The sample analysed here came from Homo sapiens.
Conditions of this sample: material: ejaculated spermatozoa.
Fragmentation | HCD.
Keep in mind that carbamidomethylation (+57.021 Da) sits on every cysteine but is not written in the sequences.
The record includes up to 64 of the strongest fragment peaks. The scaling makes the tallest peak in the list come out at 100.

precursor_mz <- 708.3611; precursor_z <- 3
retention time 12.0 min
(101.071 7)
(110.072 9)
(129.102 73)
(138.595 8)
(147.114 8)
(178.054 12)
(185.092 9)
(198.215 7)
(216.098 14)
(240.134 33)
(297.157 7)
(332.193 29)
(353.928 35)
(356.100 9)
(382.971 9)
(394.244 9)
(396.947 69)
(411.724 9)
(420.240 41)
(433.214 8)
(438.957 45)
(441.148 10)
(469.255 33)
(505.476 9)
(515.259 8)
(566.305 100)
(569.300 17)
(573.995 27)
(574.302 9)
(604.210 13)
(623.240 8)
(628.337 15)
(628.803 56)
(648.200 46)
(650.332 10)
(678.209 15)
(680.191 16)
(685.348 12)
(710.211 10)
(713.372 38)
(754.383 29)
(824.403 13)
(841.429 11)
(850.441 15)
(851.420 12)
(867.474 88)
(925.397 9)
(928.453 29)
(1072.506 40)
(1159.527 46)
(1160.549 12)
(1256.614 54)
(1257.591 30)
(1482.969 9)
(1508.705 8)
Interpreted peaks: 147.114 is y1 +K, 332.193 is y3 +GQ, 469.255 is y4 +H, 566.305 is y5 +P, 713.372 is y6 +F, 841.429 is y7 +Q, 928.453 is y8 +S, 1072.506 is y10 +GS, 1159.527 is y11 +S, 1256.614 is y12 +P, 628.803 is y12++, 685.348 is y13++ +L, 240.134 is b2 +[Gln->pyro-Glu]-QK, 297.157 is b3 +G, 569.300 is b6 +GSK, 754.383 is b8 +GQ, 867.474 is b9 +L, 129.102 is y1-H2O, 824.403 is y7-NH3, 850.441 is b9-NH3, 185.092 is internal-PS, 216.098 is internal-SQ, 101.071 is immonium Q, 110.072 is immonium H
Assignment: [Gln->pyro-Glu]-QKGGSKGQLPSGSSQFPHGQK
P(correct): 99%
PTMs: cyclisation to pyroglutamate on the N-terminus
Elemental formula: C91H143N29O30
Calculated monoisotopic mass: 2122.0556 Da
Error: +2.8 ppm
Intensity explained: 59%
Taxon: Homo sapiens
Measured neutral mass: 2122.061 Da
Order not shown by the fragments: Q1-K2, G4-K6, G7-Q8, G12-S13, G19-Q20